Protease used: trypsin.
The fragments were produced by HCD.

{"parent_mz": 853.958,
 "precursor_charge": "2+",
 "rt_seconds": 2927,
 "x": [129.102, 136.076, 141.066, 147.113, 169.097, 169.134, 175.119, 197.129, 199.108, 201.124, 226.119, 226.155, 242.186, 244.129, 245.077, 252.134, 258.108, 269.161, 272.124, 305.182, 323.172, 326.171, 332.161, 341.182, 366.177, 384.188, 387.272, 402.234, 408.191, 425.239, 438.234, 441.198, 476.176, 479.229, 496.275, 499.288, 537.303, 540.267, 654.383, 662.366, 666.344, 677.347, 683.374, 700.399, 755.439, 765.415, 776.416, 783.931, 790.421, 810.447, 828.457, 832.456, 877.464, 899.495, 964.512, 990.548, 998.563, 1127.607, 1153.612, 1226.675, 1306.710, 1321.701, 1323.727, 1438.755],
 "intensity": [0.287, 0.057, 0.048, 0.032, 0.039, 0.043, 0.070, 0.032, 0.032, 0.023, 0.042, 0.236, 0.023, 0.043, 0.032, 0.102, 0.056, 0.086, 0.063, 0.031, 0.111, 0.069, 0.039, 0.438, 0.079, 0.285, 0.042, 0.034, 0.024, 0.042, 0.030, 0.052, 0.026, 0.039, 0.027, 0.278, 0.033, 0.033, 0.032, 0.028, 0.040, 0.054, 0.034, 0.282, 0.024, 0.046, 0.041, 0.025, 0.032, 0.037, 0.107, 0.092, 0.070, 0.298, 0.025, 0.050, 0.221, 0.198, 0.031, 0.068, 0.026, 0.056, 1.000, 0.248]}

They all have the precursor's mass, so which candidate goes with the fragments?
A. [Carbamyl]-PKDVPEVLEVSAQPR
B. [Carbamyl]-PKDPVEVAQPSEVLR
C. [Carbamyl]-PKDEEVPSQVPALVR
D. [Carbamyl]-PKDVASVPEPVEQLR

Option B, [Carbamyl]-PKDPVEVAQPSEVLR. b and y ions with a match: 11 for A, 15 for B, 9 for C and 9 for D.

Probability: 99%
Peak assignments: b1 141.07 | internal PV-CO 169.13 | y1 175.12 | internal PV 197.13 | internal QP 226.12 | internal KD 244.13 | b2-NH3 252.13 | b2 269.16 | internal PVE 326.17 | internal KDP 341.18 | b3-H2O 366.18 | b3 384.19 | y3 387.27 | internal PVEV 425.24 | internal DPVE 441.20 | internal PVEVA 496.28 | y4-NH3 499.29 | y12^2+ 662.37 | y6-NH3 683.37 | y6 700.40 | y14^2+ 783.93 | y7-H2O 810.45 | y7 828.46 | y8 899.50 | y9 998.56 | y10 1127.61 | y11 1226.68 | y12-NH3 1306.71 | y12 1323.73 | y13 1438.76